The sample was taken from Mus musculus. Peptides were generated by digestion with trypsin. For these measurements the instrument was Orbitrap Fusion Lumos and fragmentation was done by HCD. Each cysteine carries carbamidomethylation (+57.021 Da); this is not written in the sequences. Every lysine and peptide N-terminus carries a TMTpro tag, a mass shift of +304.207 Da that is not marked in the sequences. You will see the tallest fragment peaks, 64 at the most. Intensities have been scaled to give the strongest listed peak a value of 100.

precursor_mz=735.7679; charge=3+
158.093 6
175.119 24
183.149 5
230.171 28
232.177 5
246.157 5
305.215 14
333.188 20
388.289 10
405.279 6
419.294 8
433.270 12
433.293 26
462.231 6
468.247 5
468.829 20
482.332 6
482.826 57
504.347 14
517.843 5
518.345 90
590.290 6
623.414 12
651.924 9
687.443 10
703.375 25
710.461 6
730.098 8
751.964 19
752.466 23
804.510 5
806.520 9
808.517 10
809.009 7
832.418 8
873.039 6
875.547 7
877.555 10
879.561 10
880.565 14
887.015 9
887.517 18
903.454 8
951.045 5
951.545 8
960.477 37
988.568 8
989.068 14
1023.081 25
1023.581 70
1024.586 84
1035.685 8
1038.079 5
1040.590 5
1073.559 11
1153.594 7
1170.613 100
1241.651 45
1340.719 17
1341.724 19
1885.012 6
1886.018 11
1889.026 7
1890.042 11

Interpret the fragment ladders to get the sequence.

Converting the precursor at m/z 735.7679 (3+) to neutral mass gives 2204.282 Da.

y series, reading in from the C-terminus, initial value water plus a proton (19.018):
y1 175.119: +156.101 = R
y2 246.157: +71.038 = A
y3 333.188: +87.031 = S
y4 462.231: +129.043 = E
y5 590.290: +128.059 = Q
y6 703.375: +113.085 = L/I
y7 832.418: +129.043 = E
y8 903.454: +71.036 = A
y9 960.477: +57.023 = G
y10 1073.559: +113.082 = L/I
y11 1170.613: +97.054 = P
y12 1241.651: +71.038 = A
y13 1340.719: +99.068 = V
Last y ion to MH+: 864.57 = a gap (could be K(+304.21) + Q, after taking off the terminal +304.21, in either order)

Reading the b ions from the N-terminus, with a proton (1.007) as the start:
b1 433.270: +432.263 = Q with the terminal +304.21
b? 1035.685: +602.415 = an open gap

Across the two ladders, b 433.270 to the complement of y 1340.719: 432.31 = K(+304.21)

The matched peptide reads QKVAPLGAELQESAR and has a calculated mass of 2204.277 Da. Note that the steps do not separate L from I.

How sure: 99%
Fragment matches: y1-NH3 (158.09); y1 (175.12); y2 (246.16); intact tag (305.22); y3 (333.19); a1 (405.28); b1 (433.27); b2++ (433.29); y4 (462.23); internal PLGAE (468.25); b3++ (482.83); b4++ (518.35); y5 (590.29); b6++ (623.41); b7++ (651.92); b8++ (687.44); y6 (703.38); prec-NH3+++ (730.10); b9++ (751.96); b9++ iso1 (752.47); y7 (832.42); y14++ (887.02); y14++ iso1 (887.52); y8 (903.45); y9 (960.48); b4 (1035.69); y10 (1073.56); y11-NH3 (1153.59); y11 (1170.61); y12 (1241.65); y13 (1340.72); y13 iso1 (1341.72)